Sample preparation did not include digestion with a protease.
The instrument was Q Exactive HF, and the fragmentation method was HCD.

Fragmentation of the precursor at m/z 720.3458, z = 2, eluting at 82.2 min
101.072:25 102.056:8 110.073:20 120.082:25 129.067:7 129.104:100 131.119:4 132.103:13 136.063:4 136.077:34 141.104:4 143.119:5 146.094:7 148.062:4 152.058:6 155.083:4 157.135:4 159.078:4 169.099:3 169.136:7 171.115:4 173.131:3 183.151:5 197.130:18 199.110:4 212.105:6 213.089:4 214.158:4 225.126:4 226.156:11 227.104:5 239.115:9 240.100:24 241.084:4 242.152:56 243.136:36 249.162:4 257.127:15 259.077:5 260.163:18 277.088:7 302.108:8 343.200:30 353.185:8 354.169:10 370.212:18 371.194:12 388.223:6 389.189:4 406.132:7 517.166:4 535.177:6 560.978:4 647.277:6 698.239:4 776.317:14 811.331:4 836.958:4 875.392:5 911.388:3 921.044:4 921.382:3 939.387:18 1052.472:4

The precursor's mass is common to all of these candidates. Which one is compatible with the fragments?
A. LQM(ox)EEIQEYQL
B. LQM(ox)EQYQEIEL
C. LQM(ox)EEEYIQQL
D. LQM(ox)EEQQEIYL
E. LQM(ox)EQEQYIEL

Option: C; peptide: LQM(ox)EEEYIQQL.

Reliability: confident, 99%
Peaks accounted for:
101.072,imm. Q
102.056,imm. E
132.103,y1
136.077,imm. Y
214.158,a2
225.126,b2-NH3
242.152,b2
243.136,y2-NH3
260.163,y2
370.212,y3-H2O
371.194,y3-NH3
388.223,y3
389.189,b3
406.132,internal-M(ox)EE
535.177,internal-M(ox)EEE
647.277,b5
776.317,b6
875.392,b7-CH4SO
911.388,a7
921.382,b7-H2O
939.387,b7
1052.472,b8